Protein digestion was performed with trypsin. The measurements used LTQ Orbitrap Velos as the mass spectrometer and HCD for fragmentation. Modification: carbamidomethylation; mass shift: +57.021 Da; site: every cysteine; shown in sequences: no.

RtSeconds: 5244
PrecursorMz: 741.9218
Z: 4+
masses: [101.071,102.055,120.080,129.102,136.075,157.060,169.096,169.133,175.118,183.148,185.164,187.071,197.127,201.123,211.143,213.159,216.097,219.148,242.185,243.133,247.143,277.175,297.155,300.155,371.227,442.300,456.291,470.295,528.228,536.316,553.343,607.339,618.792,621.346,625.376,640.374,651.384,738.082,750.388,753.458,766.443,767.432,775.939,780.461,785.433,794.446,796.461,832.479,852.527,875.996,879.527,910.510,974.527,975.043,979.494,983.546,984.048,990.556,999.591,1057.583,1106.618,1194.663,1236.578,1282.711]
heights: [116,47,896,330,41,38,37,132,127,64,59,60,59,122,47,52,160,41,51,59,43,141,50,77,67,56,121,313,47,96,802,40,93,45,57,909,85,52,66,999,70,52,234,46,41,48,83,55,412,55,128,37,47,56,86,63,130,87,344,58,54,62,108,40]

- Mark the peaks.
  y1 175.118, y4 456.291, y5 553.343, y5 2+ 277.175, y6 640.374, y7 753.458, y8 852.527, y9 999.591, b2 242.185, b3 371.227, b4 470.295, b7 766.443, b8 879.527, b11 2+ 625.376, b14 2+ 775.939, b15 2+ 832.479, b16 2+ 875.996, b18 2+ 983.546, b20 2+ 1106.618, b20 3+ 738.082, y5-NH3 536.316, b14-NH3 2+ 767.432, b17-H2O 2+ 910.510, a4 442.300, internal PA 169.096, internal VP-CO 169.133, internal LV-CO 185.164, internal VP 197.127, internal LS 201.123, internal LV 213.159, internal SQ 216.097, internal FV-CO 219.148, internal IE 243.133, internal FV 247.143, internal PAQ 297.155, Q immonium 101.071, E immonium 102.055, F immonium 120.080, b18 2+ M+1 984.048

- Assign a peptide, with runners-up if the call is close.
  KIEVPAQLKELVSDLSSQFVISPPALR (99%)

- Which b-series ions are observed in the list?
  b2, b3, b4, b7, b8, b11, b14, b15, b16, b18 and b20.

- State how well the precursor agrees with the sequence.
  Compared with the calculated m/z (741.9247), the error amounts to -3.9 ppm.